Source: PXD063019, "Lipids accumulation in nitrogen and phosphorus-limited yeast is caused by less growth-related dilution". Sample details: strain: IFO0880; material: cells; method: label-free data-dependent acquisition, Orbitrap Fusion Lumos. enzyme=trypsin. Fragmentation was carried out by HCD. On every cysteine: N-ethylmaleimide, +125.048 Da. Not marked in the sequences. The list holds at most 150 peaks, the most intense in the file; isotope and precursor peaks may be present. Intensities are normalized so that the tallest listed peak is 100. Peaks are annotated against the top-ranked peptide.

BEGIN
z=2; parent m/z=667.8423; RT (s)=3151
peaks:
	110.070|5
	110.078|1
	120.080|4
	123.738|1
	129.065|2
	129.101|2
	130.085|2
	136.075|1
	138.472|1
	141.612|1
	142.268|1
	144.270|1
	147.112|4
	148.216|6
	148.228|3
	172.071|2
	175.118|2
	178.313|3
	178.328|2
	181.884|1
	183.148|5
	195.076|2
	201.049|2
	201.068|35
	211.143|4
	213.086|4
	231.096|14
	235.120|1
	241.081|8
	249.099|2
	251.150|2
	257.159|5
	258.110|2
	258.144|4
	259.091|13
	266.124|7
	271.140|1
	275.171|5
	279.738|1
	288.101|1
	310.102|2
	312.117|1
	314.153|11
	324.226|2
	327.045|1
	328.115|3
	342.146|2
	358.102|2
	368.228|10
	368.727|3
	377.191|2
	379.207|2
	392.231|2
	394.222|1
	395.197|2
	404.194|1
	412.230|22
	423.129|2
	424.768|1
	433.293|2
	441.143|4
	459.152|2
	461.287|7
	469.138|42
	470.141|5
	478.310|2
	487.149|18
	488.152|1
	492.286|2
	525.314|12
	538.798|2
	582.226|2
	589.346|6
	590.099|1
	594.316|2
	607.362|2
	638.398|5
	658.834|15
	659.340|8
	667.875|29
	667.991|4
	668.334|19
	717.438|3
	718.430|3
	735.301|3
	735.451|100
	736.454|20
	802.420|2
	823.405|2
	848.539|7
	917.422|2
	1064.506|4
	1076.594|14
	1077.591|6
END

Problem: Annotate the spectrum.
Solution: 147.112 [y1 +K], 275.171 [y2 +Q], 412.230 [y3 +H], 525.314 [y4 +I], 638.398 [y5 +I], 735.451 [y6 +P], 368.228 [y6^2+], 848.539 [y7 +L], 424.768 [y7^2+], 1076.594 [y8 +C], 538.798 [y8^2+], 259.091 [b2 +EE], 487.149 [b3 +C], 129.101 [y1-H2O], 130.085 [y1-NH3], 257.159 [y2-H2O], 258.144 [y2-NH3], 394.222 [y3-H2O], 718.430 [y6-NH3], 594.316 [y9-H2O^2+], 241.081 [b2-H2O], 469.138 [b3-H2O], 582.226 [b4-H2O], 231.096 [a2], 459.152 [a3], 658.834 [precursor-H2O^2+], 183.148 [internal-LP-CO], 211.143 [internal-LP], 251.150 [internal-IH], 266.124 [internal-HQ], 314.153 [internal-CL-CO], 324.226 [internal-LPI], 342.146 [internal-CL], 379.207 [internal-IHQ], 461.287 [internal-PIIH], 589.346 [internal-PIIHQ], 110.070 [H immonium], 368.727 [y6^2+ isotope], 470.141 [b3-H2O isotope], 488.152 [b3 isotope], 659.340 [precursor-H2O^2+ isotope], 736.454 [y6 isotope], 1077.591 [y8 isotope]

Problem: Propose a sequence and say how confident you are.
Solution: {"EECLPIIHQK": 0.99}

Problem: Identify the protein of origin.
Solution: FGENESH: predicted gene_2.48 protein (FGENESH: predicted gene_2.48, A0A0K3C833, Rhodotorula toruloides), residues 420 to 429; the same sequence is also encoded elsewhere (other genes: 5).